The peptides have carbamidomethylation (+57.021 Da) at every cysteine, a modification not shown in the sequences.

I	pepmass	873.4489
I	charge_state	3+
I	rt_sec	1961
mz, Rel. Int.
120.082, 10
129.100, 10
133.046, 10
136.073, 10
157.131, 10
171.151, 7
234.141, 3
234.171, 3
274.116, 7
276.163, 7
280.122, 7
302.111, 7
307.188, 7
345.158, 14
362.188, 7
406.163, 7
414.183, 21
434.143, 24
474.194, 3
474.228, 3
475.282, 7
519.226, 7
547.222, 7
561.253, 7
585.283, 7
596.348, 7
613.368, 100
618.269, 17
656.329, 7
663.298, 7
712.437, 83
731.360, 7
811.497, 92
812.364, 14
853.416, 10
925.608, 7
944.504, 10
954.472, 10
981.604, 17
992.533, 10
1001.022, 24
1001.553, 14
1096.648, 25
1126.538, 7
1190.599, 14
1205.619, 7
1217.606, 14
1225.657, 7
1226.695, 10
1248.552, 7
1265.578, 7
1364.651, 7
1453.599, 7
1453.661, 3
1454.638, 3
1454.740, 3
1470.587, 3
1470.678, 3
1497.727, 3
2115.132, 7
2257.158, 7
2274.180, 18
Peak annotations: 613.368 -> y5, 307.188 -> y5++, 712.437 -> y6 +V, 811.497 -> y7 +V, 981.604 -> y9 +GL, 1096.648 -> y10 +D, 1225.657 -> y11 +E, 944.504 -> y16++, 1001.022 -> y17++ +L, 2274.180 -> y19 +CI, 1217.606 -> y20++ +C, 345.158 -> b3 +ALC, 618.269 -> b5 +CI, 731.360 -> b6 +L, 1265.578 -> b10, 596.348 -> y5-NH3, 992.533 -> y17-NH3++, 2257.158 -> y19-NH3, 1248.552 -> b10-NH3, 157.131 -> a2, 136.073 -> immonium Y
Assignment: ALCCILENYQKEDGLVVPEVLR
Match probability: 99%
Modified residues: only the fixed ones
Monoisotopic mass: 2617.3244 Da
Mass error: +0.2 ppm
Order not fixed by the main ion series: A1-L2, C4-I5, E7-Q10, G14-L15, P18-R22

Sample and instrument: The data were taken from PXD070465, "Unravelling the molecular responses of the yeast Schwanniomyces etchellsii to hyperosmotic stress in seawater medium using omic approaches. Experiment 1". The digestion used trypsin. The peptides were measured on TripleTOF 6600+.